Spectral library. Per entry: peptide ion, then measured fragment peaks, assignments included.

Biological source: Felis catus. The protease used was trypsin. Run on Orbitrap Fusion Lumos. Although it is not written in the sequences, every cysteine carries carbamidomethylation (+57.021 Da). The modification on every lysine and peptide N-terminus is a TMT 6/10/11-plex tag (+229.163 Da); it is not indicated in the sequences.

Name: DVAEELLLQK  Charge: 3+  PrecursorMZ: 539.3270
102.054 46 immonium E
120.080 98
153.065 31
178.239 40
199.180 46
223.124 30
230.169 222 whole tag
243.665 43
296.642 83
353.184 44
376.275 449 y1
387.197 32
387.695 41
390.201 29
402.281 39
426.169 84
486.322 34 y2-H2O
487.306 142 a3
489.359 31
504.333 554 y2
511.343 49
521.240 55
531.260 184
592.277 313
617.416 390 y3
644.344 153 b4
705.360 161
730.501 116 y4
745.391 77 a5
772.383 32
773.386 999 b5
792.392 63
857.416 36
858.474 78 a6
875.429 191
886.469 546 b6
893.440 99
946.465 88
964.476 109
999.553 155 b7
Match confidence: 99%

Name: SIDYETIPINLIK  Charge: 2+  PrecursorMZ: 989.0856
183.148 55 int IP-CO
211.143 43 int IP
230.169 527 whole tag
246.155 43
289.207 58 a1
317.201 298 b1
325.185 160 int PIN
376.274 561 y1
402.290 67 a2
410.275 60
430.284 122 b2
438.270 156 int IPIN
447.313 48
473.327 69
489.358 223 y2
545.312 791 b3
602.443 93 y3
680.378 51 a4
708.375 217 b4
716.485 224 y4
773.386 48
809.423 100 a5
837.417 474 b5
894.441 143
910.467 114 a6
920.454 346 b6-H2O
926.621 999 y6
938.464 669 b6
980.075 67 p-H2O²⁺
1007.524 57
1023.554 147 a7
1033.537 263 b7-H2O
1039.705 62 y7
1051.548 487 b7
1140.751 102 y8
1148.601 54 b8
1261.687 49 b9
1269.790 51 y9
1375.724 54 b10
1432.861 103 y10
Match confidence: 99%